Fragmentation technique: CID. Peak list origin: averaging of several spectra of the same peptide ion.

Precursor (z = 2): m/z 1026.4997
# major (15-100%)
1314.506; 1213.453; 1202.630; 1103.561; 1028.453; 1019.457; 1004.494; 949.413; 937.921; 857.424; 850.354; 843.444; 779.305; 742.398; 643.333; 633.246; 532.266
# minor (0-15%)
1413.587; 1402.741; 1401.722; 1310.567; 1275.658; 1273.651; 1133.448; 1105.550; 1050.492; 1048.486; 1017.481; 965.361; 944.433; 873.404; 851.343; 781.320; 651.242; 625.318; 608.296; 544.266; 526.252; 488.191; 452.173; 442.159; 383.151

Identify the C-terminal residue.
Lysine [K].

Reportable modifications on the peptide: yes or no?
No, there is none to report.

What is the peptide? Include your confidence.
DPTSSYQAVVFDPLPNSSK (confidence 0.99)

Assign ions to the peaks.
742.398	y7+
949.413	b9+
532.266	y5+
1103.561	y10+
1004.494	y9+
850.354	b8+
857.424	y8+
1202.630	y11+
779.305	b7+
633.246	b6-H2O+
1048.486	b10+
851.343	b8+ isotope
651.242	b6+
1017.481	p-H2O++
488.191	b5+
1402.741	y13+ isotope
1310.567	b12+
1401.722	y13+
383.151	b4-H2O+
1273.651	y12+

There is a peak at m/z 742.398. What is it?
The signal at m/z 742.398 is annotated y7+: the last 7 residues (PLPNSSK), charge 1+.

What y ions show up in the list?
y5, y7, y8, y9, y10, y11, y12 and y13.

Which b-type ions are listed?
b5, b6, b7, b8, b9, b10 and b12.